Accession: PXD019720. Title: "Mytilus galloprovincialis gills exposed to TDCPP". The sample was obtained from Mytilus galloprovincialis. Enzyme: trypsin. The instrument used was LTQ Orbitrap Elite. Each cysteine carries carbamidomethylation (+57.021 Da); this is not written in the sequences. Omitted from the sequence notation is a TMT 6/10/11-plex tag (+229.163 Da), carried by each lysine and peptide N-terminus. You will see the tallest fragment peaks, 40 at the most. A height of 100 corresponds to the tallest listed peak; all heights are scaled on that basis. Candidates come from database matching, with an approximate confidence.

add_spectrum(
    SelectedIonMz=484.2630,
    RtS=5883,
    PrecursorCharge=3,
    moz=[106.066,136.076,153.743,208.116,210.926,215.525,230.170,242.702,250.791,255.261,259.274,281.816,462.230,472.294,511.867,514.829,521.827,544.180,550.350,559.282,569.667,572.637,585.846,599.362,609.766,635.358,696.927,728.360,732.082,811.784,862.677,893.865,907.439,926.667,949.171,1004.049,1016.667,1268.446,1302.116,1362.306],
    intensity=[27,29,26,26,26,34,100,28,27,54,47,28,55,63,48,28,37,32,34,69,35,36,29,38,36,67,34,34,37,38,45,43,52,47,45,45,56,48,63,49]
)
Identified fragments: y4 462.230 | y5 +P 559.282 | b2 +IE 472.294 | b3 +Y 635.358 | imm. Y 136.076 | cleaved tag 230.170
Leading candidate: IEYVSAPGETR (prob. 90%)
Chemical formula: C61[13C]4H104N15[15N]O21; Theoretical neutral mass: 1449.7666 Da; Mass error: +0.4 ppm; Matched intensity: 23%; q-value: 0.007; Residues the ladder does not order: I1-E2, V4-A6, G8-R11